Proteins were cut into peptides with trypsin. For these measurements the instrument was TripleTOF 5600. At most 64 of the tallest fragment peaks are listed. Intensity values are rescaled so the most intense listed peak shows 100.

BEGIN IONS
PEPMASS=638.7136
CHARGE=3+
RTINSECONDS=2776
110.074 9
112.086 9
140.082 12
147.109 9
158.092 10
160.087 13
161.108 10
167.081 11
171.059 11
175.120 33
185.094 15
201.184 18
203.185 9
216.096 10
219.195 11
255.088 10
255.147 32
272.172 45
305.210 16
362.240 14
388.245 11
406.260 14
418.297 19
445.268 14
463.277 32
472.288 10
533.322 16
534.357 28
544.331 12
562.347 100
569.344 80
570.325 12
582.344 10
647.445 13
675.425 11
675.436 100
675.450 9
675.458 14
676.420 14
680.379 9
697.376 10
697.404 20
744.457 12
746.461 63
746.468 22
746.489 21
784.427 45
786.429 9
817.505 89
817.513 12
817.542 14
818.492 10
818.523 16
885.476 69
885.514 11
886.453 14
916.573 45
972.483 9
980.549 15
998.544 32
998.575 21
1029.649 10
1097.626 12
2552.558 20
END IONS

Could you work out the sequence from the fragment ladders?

The precursor sits at m/z 638.7136 with charge 3+, so the neutral mass is 1913.119 Da.

The y ladder begins at 19.018 (water plus a proton) and is read from the C-terminus:
y1 175.120: +156.102 = R
y2 272.172: +97.052 = P
y4 472.288: +200.116 = a gap that fits L/I + S, or T + V (order open)
y5 569.344: +97.056 = P
y6 697.404: +128.060 = Q
y7 784.427: +87.023 = S
y8 885.476: +101.049 = T
y9 998.575: +113.099 = L/I
y10 1097.626: +99.051 = V
From the last y ion to the whole peptide (MH+): 816.50 = a gap of unknown composition

b ladder, read from the N-terminal end, beginning with a proton (1.007):
b1 406.260: +405.253 = T with the terminal +304.21
b2 463.277: +57.017 = G
b3 562.347: +99.070 = V
b4 675.436: +113.089 = L/I
b5 746.468: +71.032 = A
b6 817.505: +71.037 = A
b7 916.573: +99.068 = V
b8 1029.649: +113.076 = L/I

So far the sequence reads (itraq8)-TGVLAAVLTSQP[200.116]PR, with masses in place of the unread parts. L is written for L/I.

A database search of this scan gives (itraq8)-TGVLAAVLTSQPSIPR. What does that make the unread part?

The gap of 200.116 is SI, calculated 200.116.
Its calculated mass is 1913.125 Da, and the precursor gives 1913.119.

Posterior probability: 0.99
Peak identities: y1 +R (175.120), y2 +P (272.172), y4 +SI (472.288), y5 +P (569.344), y6 +Q (697.404), y7 +S (784.427), y8 +T (885.476), y9 +L (998.575), y10 +V (1097.626), b1 +(itraq8)-T (406.260), b2 +G (463.277), b3 +V (562.347), b4 +L (675.436), b5 +A (746.468), b6 +A (817.505), b7 +V (916.573), b8 +L (1029.649), y1-NH3 (158.092), y2-NH3 (255.147), y6-NH3 (680.379), y9-H2O (980.549), b2-H2O (445.268), b3-H2O (544.331), a3 (534.357), SQ internal (216.096), Imm-R-NH3 (112.086), cleaved tag (305.210)